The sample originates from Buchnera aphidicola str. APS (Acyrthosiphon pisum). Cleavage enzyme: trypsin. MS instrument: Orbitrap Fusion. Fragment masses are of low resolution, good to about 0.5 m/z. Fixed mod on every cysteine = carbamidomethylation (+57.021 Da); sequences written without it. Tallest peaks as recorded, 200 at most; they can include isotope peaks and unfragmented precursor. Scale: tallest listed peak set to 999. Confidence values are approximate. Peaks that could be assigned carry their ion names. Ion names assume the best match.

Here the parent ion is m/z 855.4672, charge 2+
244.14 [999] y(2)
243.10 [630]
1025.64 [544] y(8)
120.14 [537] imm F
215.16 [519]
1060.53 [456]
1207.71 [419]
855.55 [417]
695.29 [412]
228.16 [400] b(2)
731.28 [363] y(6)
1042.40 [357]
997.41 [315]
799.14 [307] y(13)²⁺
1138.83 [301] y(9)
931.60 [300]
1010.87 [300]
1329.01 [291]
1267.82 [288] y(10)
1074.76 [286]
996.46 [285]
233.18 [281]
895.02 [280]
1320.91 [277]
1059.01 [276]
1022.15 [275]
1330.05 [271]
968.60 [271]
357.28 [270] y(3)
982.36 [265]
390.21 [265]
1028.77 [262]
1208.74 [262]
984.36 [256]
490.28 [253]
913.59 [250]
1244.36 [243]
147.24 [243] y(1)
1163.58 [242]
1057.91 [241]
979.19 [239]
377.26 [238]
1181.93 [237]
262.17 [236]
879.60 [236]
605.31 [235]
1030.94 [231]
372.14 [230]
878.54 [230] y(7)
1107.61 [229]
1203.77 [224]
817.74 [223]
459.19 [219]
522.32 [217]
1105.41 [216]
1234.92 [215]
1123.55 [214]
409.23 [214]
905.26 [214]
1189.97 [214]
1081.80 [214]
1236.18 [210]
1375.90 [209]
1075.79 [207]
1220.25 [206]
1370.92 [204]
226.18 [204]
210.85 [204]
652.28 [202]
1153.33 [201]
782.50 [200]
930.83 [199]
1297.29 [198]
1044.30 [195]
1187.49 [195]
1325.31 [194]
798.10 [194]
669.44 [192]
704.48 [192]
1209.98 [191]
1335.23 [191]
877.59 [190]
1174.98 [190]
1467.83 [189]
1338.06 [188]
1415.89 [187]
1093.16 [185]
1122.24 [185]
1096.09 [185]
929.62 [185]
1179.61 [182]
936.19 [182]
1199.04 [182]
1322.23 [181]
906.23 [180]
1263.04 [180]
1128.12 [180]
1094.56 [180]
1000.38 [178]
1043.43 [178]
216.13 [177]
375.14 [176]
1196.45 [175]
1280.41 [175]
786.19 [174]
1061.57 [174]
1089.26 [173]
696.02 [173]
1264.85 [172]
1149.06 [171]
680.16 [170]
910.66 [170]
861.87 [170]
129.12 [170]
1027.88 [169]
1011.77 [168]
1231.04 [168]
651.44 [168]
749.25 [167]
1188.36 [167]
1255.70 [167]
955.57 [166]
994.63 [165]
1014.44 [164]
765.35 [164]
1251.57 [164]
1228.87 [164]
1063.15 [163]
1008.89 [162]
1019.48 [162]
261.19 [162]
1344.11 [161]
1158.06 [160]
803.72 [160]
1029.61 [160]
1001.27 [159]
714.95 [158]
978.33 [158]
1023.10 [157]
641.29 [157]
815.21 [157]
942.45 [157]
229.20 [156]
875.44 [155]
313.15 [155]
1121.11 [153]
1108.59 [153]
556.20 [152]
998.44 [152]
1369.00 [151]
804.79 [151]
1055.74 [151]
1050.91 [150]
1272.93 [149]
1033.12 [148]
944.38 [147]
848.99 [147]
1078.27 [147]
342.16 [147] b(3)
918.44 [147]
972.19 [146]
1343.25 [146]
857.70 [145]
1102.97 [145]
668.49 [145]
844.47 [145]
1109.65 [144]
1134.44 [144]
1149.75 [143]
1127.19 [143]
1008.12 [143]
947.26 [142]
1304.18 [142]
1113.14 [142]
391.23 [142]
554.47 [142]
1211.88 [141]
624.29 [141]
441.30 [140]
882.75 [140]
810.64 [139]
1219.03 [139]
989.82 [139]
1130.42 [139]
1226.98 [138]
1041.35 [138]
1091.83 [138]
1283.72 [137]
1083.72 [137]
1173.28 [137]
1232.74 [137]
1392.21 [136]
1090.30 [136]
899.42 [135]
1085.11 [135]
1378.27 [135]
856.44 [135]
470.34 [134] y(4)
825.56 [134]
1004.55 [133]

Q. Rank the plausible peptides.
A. INNTEIFFNFLIPK
Estimated confidence: confident, 99%

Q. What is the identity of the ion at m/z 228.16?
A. Identity of m/z 228.16: b(2) - the first 2 residues (IN), charge 1+.